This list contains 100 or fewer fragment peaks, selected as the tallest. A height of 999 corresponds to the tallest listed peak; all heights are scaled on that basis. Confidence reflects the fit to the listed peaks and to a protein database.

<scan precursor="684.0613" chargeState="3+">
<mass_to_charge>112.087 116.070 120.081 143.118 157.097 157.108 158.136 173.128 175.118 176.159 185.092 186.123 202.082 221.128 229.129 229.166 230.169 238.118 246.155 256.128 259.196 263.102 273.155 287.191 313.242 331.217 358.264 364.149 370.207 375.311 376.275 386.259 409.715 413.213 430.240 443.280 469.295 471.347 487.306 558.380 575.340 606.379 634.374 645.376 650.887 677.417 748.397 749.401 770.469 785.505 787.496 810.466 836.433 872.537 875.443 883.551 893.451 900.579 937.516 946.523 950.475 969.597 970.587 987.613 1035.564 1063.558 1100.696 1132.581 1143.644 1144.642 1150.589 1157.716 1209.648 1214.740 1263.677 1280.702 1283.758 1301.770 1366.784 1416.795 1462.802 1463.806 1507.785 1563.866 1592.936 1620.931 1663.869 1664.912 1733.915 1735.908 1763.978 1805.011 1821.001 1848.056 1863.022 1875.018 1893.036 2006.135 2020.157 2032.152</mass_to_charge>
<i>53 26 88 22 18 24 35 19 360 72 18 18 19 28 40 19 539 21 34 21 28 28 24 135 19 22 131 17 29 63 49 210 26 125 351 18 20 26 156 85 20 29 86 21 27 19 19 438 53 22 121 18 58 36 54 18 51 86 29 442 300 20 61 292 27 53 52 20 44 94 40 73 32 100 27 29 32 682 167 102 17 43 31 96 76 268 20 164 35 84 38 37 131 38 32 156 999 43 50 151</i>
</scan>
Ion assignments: 175.118 y1, 246.155 y2, 430.240 y4, 787.496 y5, 900.579 y6, 987.613 y7, 1100.696 y8, 1157.716 y9, 1214.740 y10, 1301.770 y11, 1416.795 y12, 1563.866 y13, 1664.912 y14, 1763.978 y15, 287.191 b1, 386.259 b2, 487.306 b3, 634.374 b4, 749.401 b5, 836.433 b6, 893.451 b7, 950.475 b8, 1063.558 b9, 1150.589 b10, 1263.677 b11, 1620.931 b12, 1805.011 b14, 157.108 y1-H2O, 229.129 y2-NH3, 413.213 y4-NH3, 770.469 y5-NH3, 883.551 y6-NH3, 969.597 y7-H2O, 970.587 y7-NH3, 1283.758 y11-H2O, 469.295 b3-H2O, 875.443 b7-H2O, 1132.581 b10-H2O, 259.196 a1, 358.264 a2, 606.379 a4, 1035.564 a9, 1592.936 a12, 157.097 internal-PS-CO, 185.092 internal-PS, 202.082 internal-SGG, 238.118 internal-PSA-H2O, 256.128 internal-PSA, 263.102 internal-FD, 364.149 internal-TFD, 471.347 internal-LK(tmt), 558.380 internal-SLK(tmt), 112.087 R-NH3 immonium, 120.081 F immonium, 230.169 whole tag
Match: (tmt)-GVTFDSGGISLK(tmt)PSAR (confidence 0.99)
Chemical formula: C85[13C]8H154N22[15N]2O27
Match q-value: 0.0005
Protein match: Cytosol aminopeptidase (NEMVEDRAFT_v1g247890, A7SX56)
Protein positions: 296-311
Taxon: Nematostella vectensis
Measured neutral mass: 2049.162 Da
Stretches of unproven order: P13-S14

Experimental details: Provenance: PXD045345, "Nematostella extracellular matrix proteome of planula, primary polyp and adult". Sample: Nematostella vectensis. Digestion of the proteins employed trypsin. Spectrometer: Q Exactive.